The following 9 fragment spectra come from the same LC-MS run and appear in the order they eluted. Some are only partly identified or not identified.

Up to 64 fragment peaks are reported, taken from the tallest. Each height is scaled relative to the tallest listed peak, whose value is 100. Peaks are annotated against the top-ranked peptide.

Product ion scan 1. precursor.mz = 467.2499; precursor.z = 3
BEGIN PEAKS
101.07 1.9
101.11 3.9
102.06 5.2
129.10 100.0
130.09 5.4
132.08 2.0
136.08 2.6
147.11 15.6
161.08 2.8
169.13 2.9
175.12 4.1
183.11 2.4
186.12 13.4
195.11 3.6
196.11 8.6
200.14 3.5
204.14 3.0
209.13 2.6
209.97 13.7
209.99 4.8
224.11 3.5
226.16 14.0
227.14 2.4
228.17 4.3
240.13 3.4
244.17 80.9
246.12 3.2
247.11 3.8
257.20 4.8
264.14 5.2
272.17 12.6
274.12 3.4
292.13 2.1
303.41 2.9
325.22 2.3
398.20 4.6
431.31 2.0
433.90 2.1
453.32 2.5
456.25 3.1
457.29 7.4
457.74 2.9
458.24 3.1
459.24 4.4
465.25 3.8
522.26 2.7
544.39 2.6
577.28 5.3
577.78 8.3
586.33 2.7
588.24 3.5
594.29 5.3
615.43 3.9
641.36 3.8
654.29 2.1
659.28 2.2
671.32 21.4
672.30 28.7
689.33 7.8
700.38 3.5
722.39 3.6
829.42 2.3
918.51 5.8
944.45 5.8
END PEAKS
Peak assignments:
175.12  y1 +R
272.17  y2 +P
457.29  y4 +GK
586.33  y5 +E
700.38  y6 +N
829.42  y7 +E
944.45  y8 +D
522.26  y9^2+ +V
433.90  y11^3+ +KQ
228.17  b2 +VK
577.28  y10-H2O^2+
577.78  y10-NH3^2+
398.20  b7-H2O^2+
101.07  immonium Q
101.11  immonium K
102.06  immonium E
Candidates:
1. VKQVDENEGKPR with an M+1 precursor (85%)
2. something unlisted (15%)
PTMs: none
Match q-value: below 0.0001
Species: Drosophila melanogaster
Neutral mass: 1398.728 Da (M+1 peak)

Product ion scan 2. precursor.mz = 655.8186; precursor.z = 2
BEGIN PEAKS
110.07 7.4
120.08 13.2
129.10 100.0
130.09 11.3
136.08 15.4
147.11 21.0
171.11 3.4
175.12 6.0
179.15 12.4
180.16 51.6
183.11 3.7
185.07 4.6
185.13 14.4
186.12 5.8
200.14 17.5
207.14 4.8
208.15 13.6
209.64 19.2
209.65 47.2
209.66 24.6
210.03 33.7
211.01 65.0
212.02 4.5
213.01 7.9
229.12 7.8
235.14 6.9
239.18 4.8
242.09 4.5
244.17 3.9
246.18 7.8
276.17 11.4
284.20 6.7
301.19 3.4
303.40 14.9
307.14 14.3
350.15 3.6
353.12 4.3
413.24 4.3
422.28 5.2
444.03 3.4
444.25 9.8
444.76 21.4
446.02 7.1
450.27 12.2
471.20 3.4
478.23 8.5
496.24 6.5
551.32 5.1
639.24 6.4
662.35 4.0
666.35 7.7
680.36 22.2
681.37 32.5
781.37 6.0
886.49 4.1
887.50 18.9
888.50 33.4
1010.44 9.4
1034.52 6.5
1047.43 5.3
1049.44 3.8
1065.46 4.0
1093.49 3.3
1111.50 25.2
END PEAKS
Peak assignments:
147.11  y1 +K
246.18  y2 +V
450.27  y4 +GF
666.35  y6 +TD
781.37  y7 +D
1010.44  y9 +N(deam)N
1111.50  y10 +T
200.14  b2 +AK
301.19  b3 +T
1065.46  b10
129.10  y1-H2O
130.09  y1-NH3
1093.49  y10-H2O
183.11  b2-NH3
1047.43  b10-H2O
120.08  immonium F
Candidates:
1. AKTN(deam)NDTDGFVK (55%)
2. AKTNN(deam)DTDGFVK (45%)
Too few site-determining ions to place the modification firmly.
Species: Drosophila melanogaster
Neutral mass: 1309.623 Da

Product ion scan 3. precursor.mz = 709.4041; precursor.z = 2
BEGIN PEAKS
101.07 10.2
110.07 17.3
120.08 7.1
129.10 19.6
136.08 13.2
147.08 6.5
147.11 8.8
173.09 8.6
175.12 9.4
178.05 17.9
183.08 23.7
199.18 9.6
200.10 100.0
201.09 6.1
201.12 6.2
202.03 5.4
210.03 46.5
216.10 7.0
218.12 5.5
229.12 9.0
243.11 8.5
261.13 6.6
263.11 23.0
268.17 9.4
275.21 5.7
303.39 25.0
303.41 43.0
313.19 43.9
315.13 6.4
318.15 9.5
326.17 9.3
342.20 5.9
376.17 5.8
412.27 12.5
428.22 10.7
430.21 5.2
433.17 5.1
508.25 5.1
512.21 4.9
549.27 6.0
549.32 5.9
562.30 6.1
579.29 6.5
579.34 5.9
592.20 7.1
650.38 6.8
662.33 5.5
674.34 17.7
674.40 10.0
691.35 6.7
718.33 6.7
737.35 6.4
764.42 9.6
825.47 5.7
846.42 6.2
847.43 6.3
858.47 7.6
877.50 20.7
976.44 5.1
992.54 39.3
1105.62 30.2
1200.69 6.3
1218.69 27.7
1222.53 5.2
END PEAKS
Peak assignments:
147.11  y1 +K
275.21  y2 +K
412.27  y3 +H
549.32  y4 +H
650.38  y5 +T
764.42  y6 +N
877.50  y7 +L
992.54  y8 +D
1105.62  y9 +I
1218.69  y10 +L
200.10  b2 +AQ
313.19  b3 +L
129.10  y1-H2O
1200.69  y10-H2O
183.08  b2-NH3
201.12  internal ID-CO
216.10  internal NT
229.12  internal ID
342.20  internal LID
376.17  internal THH
101.07  immonium Q
110.07  immonium H
Candidates:
1. AQLIDLNTHHKK (99%)
PTMs: none
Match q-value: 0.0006
Species: Drosophila melanogaster
Neutral mass: 1416.794 Da

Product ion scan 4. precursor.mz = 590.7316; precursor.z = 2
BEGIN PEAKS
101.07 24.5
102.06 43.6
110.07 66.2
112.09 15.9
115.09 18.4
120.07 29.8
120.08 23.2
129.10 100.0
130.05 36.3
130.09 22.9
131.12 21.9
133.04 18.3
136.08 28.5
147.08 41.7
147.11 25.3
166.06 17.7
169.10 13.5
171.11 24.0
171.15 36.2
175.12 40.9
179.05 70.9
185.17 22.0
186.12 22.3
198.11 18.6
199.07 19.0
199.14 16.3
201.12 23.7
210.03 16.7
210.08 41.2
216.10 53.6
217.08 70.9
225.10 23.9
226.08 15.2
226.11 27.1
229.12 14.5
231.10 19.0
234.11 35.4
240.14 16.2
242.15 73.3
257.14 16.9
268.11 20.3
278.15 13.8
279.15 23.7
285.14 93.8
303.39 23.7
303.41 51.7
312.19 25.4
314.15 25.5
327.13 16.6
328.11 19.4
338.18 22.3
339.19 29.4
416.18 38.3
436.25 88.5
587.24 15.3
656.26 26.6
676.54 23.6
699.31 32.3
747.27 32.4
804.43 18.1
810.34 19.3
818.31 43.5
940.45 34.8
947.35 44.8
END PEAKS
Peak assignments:
120.07  y1 +T
234.11  y2 +N
285.14  b2 +FH
416.18  b3 +M
587.24  b5 +GN
747.27  b6 +C(cam)
818.31  b7 +A
947.35  b8 +E
102.06  y1-H2O
216.10  y2-H2O
217.08  y2-NH3
257.14  a2
110.07  immonium H
120.08  immonium F
133.04  immonium C(cam)
Candidates:
1. FHMGNC(cam)AENT (99%)
PTMs: carbamidomethylation on C6
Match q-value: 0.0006
Species: Drosophila melanogaster
Neutral mass: 1179.449 Da

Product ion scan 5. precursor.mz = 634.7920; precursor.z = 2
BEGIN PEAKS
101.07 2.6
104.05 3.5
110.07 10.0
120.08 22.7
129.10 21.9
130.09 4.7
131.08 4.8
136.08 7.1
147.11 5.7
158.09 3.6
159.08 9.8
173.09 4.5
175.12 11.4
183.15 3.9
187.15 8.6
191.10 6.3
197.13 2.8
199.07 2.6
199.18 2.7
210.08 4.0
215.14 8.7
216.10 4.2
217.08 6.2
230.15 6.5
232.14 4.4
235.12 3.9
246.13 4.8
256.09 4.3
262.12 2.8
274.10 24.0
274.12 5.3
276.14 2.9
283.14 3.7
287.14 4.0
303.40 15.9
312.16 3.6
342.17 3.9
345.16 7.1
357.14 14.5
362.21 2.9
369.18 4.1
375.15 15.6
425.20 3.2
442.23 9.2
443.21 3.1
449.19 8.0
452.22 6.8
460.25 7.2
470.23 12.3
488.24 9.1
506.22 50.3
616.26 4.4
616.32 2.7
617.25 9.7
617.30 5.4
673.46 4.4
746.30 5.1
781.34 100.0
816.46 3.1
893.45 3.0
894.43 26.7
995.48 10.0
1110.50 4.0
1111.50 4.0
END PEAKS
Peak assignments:
175.12  y1 +R
232.14  y2 +G
449.19  y4 +GC(cam)
506.22  y5 +G
781.34  y7 +FQ
894.43  y8 +L
995.48  y9 +T
1110.50  y10 +D
159.08  b2 +TG
274.10  b3 +D
375.15  b4 +T
488.24  b5 +L
158.09  y1-NH3
617.25  y6-NH3
256.09  b3-H2O
357.14  b4-H2O
470.23  b5-H2O
131.08  a2
460.25  a5
187.15  internal TL-CO
197.13  internal TL-H2O
199.07  internal DT-H2O
215.14  internal TL
217.08  internal DT
276.14  internal FQ
362.21  internal TLF
101.07  immonium Q
120.08  immonium F
1111.50  y10 13C
Candidates:
1. TGDTLFQGGC(cam)GR (99%)
PTMs: carbamidomethylation on C10
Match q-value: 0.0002
Neutral mass: 1267.569 Da

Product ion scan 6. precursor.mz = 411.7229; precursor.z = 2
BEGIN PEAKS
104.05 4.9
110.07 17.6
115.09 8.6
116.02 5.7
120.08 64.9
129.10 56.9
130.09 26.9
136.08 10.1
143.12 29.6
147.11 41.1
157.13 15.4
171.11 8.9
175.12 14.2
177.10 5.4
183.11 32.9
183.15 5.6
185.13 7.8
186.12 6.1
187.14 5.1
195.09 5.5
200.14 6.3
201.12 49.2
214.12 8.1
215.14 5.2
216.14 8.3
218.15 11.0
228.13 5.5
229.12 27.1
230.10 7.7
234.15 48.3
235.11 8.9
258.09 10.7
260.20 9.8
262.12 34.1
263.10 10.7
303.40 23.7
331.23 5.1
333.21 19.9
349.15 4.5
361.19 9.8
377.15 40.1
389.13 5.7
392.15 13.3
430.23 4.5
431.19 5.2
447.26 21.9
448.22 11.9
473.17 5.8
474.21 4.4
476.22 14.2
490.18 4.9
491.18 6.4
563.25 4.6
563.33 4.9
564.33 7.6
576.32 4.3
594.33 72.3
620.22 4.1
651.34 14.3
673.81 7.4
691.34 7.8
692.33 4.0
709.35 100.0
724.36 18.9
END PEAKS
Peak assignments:
147.11  y1 +K
234.15  y2 +S
333.21  y3 +V
447.26  y4 +N
594.33  y5 +F
709.35  y6 +D
229.12  b2 +LD
129.10  y1-H2O
130.09  y1-NH3
216.14  y2-H2O
430.23  y4-NH3
576.32  y5-H2O
691.34  y6-H2O
692.33  y6-NH3
201.12  a2
186.12  internal NV-CO
214.12  internal NV
235.11  internal DF-CO
262.12  internal FN
263.10  internal DF
361.19  internal FNV
377.15  internal DFN
448.22  internal FNVS
476.22  internal DFNV
120.08  immonium F
Candidates:
1. LDFNVSK (99%)
PTMs: none
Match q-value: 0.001
Species: Drosophila melanogaster
Neutral mass: 821.431 Da

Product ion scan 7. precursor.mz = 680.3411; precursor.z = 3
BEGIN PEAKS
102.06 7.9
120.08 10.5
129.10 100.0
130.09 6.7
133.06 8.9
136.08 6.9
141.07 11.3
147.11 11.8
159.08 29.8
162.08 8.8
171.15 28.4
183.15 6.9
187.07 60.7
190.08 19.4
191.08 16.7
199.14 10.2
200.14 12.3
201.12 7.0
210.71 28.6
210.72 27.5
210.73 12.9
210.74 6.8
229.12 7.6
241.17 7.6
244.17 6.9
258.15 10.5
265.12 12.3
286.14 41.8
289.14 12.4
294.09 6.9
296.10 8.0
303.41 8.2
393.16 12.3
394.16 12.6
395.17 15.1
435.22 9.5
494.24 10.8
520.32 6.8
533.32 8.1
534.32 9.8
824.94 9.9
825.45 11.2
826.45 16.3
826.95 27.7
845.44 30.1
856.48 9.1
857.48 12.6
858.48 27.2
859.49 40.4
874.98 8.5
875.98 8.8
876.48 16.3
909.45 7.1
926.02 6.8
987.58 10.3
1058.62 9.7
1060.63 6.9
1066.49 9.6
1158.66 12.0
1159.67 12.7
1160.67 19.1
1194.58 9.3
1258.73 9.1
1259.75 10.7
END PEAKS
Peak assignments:
147.11  y1 +K
845.44  y8
187.07  b2 +GE
286.14  b3 +V
1066.49  b10
1194.58  b11 +K
129.10  y1-H2O
130.09  y1-NH3
159.08  a2
258.15  a3
102.06  immonium E
Candidates:
1. GEVVC(cam)EVVTAKPLDASQSK, carrying a sodium ion in place of a proton (+21.982 Da) at an undetermined site (40%)
2. something unlisted (60%)
Neutral mass: 2038.001 Da

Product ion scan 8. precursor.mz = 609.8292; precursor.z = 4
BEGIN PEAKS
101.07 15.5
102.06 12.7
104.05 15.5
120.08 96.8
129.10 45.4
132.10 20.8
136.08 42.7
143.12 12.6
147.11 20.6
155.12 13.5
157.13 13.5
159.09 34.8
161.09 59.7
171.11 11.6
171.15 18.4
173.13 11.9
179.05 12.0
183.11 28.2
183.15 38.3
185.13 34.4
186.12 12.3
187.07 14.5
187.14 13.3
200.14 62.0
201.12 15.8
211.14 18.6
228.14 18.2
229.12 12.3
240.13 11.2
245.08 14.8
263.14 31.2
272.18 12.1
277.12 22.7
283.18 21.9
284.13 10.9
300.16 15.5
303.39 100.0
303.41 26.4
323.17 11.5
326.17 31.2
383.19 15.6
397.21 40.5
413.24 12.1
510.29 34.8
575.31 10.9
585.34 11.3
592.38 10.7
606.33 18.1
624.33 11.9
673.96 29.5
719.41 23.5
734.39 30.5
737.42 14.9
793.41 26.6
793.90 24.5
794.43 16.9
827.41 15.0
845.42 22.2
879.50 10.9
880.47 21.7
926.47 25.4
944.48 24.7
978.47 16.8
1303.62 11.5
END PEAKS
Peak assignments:
147.11  y1 +K
585.34  y5
1303.62  y10
228.14  b2 +QV
624.33  b6
737.42  b7 +L
129.10  y1-H2O
606.33  b6-H2O
719.41  b7-H2O
101.07  a1
200.14  a2
283.18  internal PGK
300.16  internal IDA
326.17  internal PID
397.21  internal PIDA
413.24  internal IDAL
510.29  internal PIDAL
120.08  immonium F
136.08  immonium Y
Candidates:
1. QVPIDALIPGKTYC(cam)FFSHTIK with an M+1 precursor (90%)
PTMs: carbamidomethylation on C14
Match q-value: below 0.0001
Neutral mass: 2435.288 Da (M+1 peak)

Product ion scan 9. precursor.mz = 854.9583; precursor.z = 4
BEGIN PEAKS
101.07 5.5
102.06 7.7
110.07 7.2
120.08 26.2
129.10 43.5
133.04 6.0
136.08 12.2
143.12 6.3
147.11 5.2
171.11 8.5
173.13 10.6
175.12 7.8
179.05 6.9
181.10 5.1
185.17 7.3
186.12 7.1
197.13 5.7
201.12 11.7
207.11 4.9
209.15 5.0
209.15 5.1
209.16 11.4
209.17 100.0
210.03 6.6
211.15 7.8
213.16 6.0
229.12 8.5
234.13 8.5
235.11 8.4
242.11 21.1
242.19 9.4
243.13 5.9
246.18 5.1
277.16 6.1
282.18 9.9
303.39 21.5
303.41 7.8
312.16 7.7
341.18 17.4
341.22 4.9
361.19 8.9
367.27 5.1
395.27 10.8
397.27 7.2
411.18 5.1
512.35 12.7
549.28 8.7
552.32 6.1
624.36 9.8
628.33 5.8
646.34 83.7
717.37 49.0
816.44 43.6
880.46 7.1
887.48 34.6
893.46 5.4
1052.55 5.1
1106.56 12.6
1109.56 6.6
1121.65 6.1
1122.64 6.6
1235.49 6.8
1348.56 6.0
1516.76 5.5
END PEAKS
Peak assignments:
175.12  y1 +R
549.28  y4 +TIC(cam)
646.34  y5 +P
717.37  y6 +A
816.44  y7 +V
887.48  y8 +A
242.19  b2 +LK
1121.65  b11
628.33  y5-H2O
552.32  b11-H2O^2+
341.22  internal VAVA
361.19  internal GVFG
102.06  immonium E
120.08  immonium F
133.04  immonium C(cam)
1122.64  b11 13C
Candidates:
1. LKPPFPADVGVFGC(cam)PTTVTNVETVAVAPTIC(cam)R with an M+3 precursor (85%)
2. LKPPFPADVGVFGC(cam)PTTVTN(deam)VETVAVAPTIC(cam)R with an M+2 precursor (5%)
The extra dalton could be deamidation or an isotope peak.
PTMs: carbamidomethylation on C14 and carbamidomethylation on C31
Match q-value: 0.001
Species: Drosophila melanogaster
Neutral mass: 3415.804 Da (M+3 peak)

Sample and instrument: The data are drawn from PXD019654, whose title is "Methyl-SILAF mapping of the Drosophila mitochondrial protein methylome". Species sampled: Drosophila melanogaster. Proteins were digested with trypsin. Fragmented by HCD.